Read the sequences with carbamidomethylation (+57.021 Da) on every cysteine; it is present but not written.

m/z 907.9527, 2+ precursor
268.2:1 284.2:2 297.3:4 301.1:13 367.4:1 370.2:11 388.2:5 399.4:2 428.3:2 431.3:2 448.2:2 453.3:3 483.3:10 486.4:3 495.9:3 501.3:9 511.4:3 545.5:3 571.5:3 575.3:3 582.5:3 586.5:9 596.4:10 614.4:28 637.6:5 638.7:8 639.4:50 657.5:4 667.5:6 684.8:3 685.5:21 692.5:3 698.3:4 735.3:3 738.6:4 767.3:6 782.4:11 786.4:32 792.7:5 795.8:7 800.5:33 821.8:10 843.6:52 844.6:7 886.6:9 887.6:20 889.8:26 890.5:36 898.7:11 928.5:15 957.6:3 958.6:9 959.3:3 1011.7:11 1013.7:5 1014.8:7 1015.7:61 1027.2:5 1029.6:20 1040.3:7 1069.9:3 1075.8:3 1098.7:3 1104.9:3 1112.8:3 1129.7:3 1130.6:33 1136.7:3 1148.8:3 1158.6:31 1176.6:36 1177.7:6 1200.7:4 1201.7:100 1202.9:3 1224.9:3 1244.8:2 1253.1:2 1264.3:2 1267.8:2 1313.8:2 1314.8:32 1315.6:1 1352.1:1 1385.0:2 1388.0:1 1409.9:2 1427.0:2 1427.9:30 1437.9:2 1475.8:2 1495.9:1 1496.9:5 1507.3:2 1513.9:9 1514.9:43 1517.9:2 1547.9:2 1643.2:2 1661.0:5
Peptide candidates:
- YHSLIADGATFPNCLK(+8), 99%
PTMs: a heavy SILAC label on K16
Formula: C75[13C]6H123N19[15N]2O24S
Precursor error: -0.2 ppm
Matched intensity: 68%
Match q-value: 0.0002
Protein: Para-aminobenzoate synthase component II (pabA, A0A0H3K6Q7)
Measured neutral mass: 1813.891 Da
Order not fixed by the main ion series: Y1-H2, P12-N13, L15-K16
Fragment annotation: 301.1: b2, 370.2: b3-H2O, 388.2: b3, 428.3: y3, 483.3: b4-H2O, 501.3: b4, 586.5: a5, 596.4: b5-H2O, 614.4: b5, 639.4: y5, 657.5: a6, 667.5: b6-H2O, 685.5: b6, 782.4: b7-H2O, 786.4: y6, 800.5: b7, 887.6: y7, 928.5: b9, 958.6: y8, 1011.7: b10-H2O, 1015.7: y9, 1029.6: b10, 1112.8: y10-H2O, 1130.6: y10, 1158.6: b11-H2O, 1176.6: b11, 1177.7: b11 iso1, 1201.7: y11, 1202.9: y11 iso1, 1314.8: y12, 1315.6: y12 iso1, 1409.9: y13-H2O, 1427.9: y13, 1496.9: y14-H2O, 1514.9: y14, 1547.9: b14

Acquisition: The sample was taken from Staphylococcus aureus subsp. aureus str. Newman. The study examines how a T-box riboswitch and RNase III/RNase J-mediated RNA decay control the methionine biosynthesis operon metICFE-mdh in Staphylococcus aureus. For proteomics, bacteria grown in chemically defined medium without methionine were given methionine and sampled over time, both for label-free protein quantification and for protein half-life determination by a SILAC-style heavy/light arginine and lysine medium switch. Experimental condition: strain: Newman; material: cells; medium: chemically defined medium without methionine; treatment: methionine addition after methionine deprivation; dose: 10 mM methionine. Digestion protease: trypsin. Fragments were measured at unit resolution, so match them within 0.5 m/z.